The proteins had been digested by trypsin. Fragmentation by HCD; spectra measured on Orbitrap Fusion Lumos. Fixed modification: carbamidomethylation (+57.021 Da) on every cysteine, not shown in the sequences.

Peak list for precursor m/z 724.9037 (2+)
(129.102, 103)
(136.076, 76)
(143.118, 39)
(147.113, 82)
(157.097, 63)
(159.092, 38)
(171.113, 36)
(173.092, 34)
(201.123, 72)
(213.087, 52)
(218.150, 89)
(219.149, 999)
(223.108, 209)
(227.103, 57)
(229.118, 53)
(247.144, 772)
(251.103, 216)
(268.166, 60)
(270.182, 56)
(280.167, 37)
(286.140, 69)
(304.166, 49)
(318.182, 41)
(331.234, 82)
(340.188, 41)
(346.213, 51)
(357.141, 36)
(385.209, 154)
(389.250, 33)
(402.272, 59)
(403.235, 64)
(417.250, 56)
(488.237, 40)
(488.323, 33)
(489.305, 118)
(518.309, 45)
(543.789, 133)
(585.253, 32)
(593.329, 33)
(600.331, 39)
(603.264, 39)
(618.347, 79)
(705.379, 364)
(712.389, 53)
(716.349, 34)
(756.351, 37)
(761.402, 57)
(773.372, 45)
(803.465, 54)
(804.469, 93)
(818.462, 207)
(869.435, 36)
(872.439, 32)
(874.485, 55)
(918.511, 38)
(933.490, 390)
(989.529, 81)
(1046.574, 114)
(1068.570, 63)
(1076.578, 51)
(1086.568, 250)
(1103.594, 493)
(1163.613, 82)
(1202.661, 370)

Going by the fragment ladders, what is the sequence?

The precursor appears at m/z 724.9037 with charge 2+; its neutral mass is 1447.793 Da.

y-ion series, C-terminus onward, starting at 19.018 (water plus a proton):
y1 147.113: +128.095 = K
y2 218.150: +71.037 = A
y3 331.234: +113.084 = L/I
y4 402.272: +71.038 = A
y5 489.305: +87.033 = S
y6 618.347: +129.042 = E
y7 705.379: +87.032 = S
y8 818.462: +113.083 = L/I
y9 933.490: +115.028 = D
y10 1046.574: +113.084 = L/I
y11 1103.594: +57.020 = G
y12 1202.661: +99.067 = V
Taking the last y ion from MH+ leaves 246.14 = a gap that fits F + V (order open)

In the b series, reading runs from the N-terminus and begins at a proton (1.007):
b2 247.144: +246.137 = a gap that fits F + V (order open)
b3 346.213: +99.069 = V
b4 403.235: +57.022 = G

Putting the steps together: <246.137>VGLDLSESALAK. This is not a full sequence. I and L are not distinguished.

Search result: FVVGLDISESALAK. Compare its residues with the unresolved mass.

- FV: calculated 246.137, observed 246.137
Total: 1447.792 Da calculated, 1447.793 Da from the precursor.

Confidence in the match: 0.99
Assignments: y1-H2O = 129.102; internal GL-CO = 143.118; y1 = 147.113; internal VG = 157.097; internal GL = 171.113; y2-NH3 = 201.123; y2 = 218.150; a2 = 219.149; internal LD = 229.118; b2 = 247.144; internal VGL = 270.182; internal GLD = 286.140; y3 = 331.234; b3 = 346.213; internal VGLD = 385.209; y4 = 402.272; b4 = 403.235; y5 = 489.305; y11-NH3²⁺ = 543.789; y6-H2O = 600.331; y6 = 618.347; y7 = 705.379; y8 = 818.462; y9 = 933.490; y10 = 1046.574; y11-NH3 = 1086.568; y11 = 1103.594; y12 = 1202.661